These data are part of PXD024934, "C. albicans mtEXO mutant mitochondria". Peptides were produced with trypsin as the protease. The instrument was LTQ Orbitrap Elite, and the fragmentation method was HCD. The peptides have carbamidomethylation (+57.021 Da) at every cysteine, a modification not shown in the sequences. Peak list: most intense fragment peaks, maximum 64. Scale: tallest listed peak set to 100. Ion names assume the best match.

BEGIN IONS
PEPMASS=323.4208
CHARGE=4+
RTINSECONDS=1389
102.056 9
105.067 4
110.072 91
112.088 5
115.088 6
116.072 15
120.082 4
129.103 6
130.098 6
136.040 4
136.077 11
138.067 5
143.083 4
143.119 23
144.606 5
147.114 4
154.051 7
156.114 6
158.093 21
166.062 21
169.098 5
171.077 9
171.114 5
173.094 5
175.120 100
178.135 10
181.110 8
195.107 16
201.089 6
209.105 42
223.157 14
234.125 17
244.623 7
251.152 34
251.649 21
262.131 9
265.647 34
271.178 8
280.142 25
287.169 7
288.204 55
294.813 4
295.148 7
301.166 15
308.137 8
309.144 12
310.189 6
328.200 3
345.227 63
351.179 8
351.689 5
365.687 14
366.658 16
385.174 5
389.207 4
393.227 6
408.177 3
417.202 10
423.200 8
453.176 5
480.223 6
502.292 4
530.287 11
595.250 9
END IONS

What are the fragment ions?
  175.120 y1 +R
  288.204 y2 +L
  144.606 y2++
  345.227 y3 +G
  295.148 y11++++
  251.152 b2 +LH
  393.227 b4 +AA
  530.287 b5 +H
  265.647 b5++
  301.166 b6++ +A
  365.687 b7++ +E
  423.200 b8++ +D
  158.093 y1-NH3
  271.178 y2-NH3
  328.200 y3-NH3
  223.157 a2
  502.292 a5
  115.088 internal-AA-CO
  143.083 internal-AA
  143.119 internal-GL-CO
  171.114 internal-GL
  173.094 internal-AE-CO
  181.110 internal-HA-CO
  201.089 internal-AE
  209.105 internal-HA
  280.142 internal-HAA
  351.179 internal-AAHA
  417.202 internal-HAAH
  453.176 internal-HAED
  102.056 imm(E)
  110.072 imm(H)
  112.088 imm(R-NH3)

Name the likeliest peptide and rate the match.
LHAAHAEDTGLR
Estimated confidence: 0.99